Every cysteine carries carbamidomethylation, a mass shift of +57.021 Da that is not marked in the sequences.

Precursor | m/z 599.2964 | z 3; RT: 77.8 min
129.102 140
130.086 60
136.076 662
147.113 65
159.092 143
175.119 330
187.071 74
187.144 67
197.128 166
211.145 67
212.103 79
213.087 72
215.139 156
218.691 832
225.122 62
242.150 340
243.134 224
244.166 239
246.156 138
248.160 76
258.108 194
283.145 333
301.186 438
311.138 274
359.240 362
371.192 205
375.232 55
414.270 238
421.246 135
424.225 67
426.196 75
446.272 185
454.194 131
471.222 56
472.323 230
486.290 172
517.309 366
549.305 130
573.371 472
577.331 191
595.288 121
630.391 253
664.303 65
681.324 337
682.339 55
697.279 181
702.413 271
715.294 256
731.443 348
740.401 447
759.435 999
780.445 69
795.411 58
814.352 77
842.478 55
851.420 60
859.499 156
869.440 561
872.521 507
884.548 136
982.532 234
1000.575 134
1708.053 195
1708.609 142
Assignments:
  129.102 y1-H2O
  130.086 y1-NH3
  136.076 immonium Y
  147.113 y1
  244.166 y2
  258.108 b2
  301.186 y3
  414.270 y4
  454.194 b4-NH3
  471.222 b4
  577.331 y5
  697.279 b6-H2O
  715.294 b6
  740.401 y6
  814.352 b7
  851.420 y7-H2O
  869.440 y7
  982.532 y8
Rank 1: QENVEDVLEYYLGPK
Confidence in the match: high
Molecular formula: C81H122N18O28
Bond coverage: 11 of 14
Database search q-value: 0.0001
Neutral mass: 1794.867 Da

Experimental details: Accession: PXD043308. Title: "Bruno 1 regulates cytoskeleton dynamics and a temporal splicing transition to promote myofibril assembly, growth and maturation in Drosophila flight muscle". Origin (species): Drosophila melanogaster. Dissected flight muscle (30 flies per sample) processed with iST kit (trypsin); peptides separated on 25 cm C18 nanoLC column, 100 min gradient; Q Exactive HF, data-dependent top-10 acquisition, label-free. The sample: material: flight muscle. Proteins were subjected to digestion with trypsin. Instrument: Q Exactive HF (fragmentation by HCD).